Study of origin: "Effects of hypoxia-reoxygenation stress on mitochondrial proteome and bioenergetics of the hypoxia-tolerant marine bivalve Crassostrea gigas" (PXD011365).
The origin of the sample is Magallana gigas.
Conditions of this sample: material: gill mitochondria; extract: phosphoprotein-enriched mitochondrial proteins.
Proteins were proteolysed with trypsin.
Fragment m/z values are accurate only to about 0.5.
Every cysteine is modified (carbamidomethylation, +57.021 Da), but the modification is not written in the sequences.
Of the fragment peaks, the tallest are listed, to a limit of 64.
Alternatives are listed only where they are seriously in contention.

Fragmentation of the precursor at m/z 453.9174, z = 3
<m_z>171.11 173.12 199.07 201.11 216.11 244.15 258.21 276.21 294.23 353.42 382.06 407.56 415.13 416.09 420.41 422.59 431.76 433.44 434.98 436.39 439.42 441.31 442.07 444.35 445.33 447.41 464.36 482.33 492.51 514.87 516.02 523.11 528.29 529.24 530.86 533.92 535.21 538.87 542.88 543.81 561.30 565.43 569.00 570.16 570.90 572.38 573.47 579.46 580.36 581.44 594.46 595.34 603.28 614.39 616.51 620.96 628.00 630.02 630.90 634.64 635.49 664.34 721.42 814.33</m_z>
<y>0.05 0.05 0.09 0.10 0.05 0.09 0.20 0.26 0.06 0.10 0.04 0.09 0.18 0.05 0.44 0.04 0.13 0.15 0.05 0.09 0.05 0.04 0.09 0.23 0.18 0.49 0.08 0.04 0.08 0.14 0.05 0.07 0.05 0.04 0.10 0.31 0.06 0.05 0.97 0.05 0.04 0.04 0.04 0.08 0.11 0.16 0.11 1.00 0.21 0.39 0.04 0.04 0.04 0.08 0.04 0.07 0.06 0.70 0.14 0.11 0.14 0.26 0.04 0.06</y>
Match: TPTTVLLDKDEK, 90%
Elemental formula: C59H102N14O22
Calculated mass: 1358.7293 Da
Error: +0.8 ppm
Intensity explained: 37%
Cleavages seen: 4 of 11
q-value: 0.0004
Order taken from the database: T4-D10, E11-K12
Peak annotations:
171.11 a2
199.07 b2
258.21 y2-H2O
276.21 y2
420.41 y11+++
482.33 b5-H2O
530.86 y9++
533.92 b10-H2O++
542.88 b10++
581.44 y10++
630.02 y11++